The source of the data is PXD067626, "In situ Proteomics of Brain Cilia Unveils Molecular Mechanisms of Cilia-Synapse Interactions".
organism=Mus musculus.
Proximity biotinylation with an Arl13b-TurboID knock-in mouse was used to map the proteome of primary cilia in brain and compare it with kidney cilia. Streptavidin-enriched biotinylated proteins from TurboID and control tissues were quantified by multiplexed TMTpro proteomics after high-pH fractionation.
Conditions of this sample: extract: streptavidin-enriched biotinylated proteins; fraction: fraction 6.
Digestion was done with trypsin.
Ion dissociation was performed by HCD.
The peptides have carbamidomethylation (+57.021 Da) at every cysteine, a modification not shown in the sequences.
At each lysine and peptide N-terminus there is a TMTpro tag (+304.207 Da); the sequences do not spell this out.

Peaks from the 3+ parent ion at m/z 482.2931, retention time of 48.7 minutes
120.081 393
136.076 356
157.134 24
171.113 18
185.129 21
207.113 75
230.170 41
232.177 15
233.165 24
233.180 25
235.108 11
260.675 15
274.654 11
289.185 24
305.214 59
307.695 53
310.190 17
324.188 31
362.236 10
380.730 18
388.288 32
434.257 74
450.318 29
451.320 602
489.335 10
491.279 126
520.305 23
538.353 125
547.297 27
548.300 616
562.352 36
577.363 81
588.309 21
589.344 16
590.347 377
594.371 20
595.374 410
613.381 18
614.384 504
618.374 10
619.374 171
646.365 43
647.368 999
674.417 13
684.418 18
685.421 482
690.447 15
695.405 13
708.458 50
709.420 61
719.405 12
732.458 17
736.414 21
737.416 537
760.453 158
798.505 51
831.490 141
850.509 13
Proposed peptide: ENVLAYK [confident]
Modified residues: only the fixed ones
Matched intensity: 61%
Taxon: Mus musculus
Measured neutral mass: 1443.857 Da
What each peak is:
ion	m/z
imm Y	136.08
internal LA-CO	157.13
internal LA	185.13
internal AY-CO	207.11
internal AY	235.11
cleaved tag	305.21
y2(2+)	307.70
b1	434.26
y1	451.32
a2	520.31
b2	548.30
y2	614.38
a3	619.37
b3	647.37
y3	685.42
a4	732.46
b4	760.45
y4	798.51
b5	831.49